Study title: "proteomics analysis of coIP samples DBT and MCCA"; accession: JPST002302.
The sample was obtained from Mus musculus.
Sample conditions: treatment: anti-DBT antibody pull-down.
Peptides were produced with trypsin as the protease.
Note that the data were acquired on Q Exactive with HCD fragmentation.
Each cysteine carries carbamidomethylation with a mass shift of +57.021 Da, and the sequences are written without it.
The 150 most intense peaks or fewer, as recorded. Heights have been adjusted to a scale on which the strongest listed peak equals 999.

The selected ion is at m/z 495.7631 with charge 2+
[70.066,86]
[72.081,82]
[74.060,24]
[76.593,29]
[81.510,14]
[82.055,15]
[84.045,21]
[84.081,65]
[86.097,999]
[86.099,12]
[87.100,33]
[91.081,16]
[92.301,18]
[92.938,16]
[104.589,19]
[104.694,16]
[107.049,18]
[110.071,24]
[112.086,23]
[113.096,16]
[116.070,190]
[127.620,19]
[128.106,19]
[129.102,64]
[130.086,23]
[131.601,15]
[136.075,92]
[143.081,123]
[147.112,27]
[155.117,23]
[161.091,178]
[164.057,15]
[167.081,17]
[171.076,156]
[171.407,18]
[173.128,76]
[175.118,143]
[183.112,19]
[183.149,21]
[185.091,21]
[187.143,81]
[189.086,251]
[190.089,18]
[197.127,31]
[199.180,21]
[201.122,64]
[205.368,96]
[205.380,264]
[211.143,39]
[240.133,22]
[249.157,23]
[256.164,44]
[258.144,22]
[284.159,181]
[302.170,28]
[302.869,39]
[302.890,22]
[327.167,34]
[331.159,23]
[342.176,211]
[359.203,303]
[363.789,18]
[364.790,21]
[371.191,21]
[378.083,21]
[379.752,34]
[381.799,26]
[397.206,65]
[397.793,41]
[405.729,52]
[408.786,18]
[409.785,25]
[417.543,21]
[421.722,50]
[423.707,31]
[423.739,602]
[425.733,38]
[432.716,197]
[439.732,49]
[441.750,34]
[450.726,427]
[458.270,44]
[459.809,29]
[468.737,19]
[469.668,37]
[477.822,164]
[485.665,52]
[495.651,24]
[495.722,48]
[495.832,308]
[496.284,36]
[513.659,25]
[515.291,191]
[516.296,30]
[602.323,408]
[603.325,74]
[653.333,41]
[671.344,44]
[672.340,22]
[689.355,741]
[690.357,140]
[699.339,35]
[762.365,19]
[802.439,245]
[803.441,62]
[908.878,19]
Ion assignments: y1 +R 175.118, y5 515.291, y6 +S 602.323, y7 +S 689.355, y8 +L 802.439, b2 +TS 189.086, b3 +L 302.170, y7-H2O 671.344, b2-H2O 171.076, b3-H2O 284.159, b4-H2O 371.191, a1 74.060, a2 161.091, int SP-H2O 167.081, int SL-CO 173.128, int SL-H2O 183.112, int SP 185.091, int SL 201.122, P immonium 70.066, V immonium 72.081, L/I immonium 86.097, R-NH3 immonium 112.086, L/I immonium isotope 87.100, b2 isotope 190.089, y5 isotope 516.296, y6 isotope 603.325, y7 isotope 690.357, y8 isotope 803.441
Assignment: TSLSSVSPGR (95%)
PTMs: none
Elemental formula: C40H71N13O16
Monoisotopic mass: 989.5142 Da
Matched intensity: 47%
Bonds covered: 5 of 9
Precursor neutral mass: 989.512 Da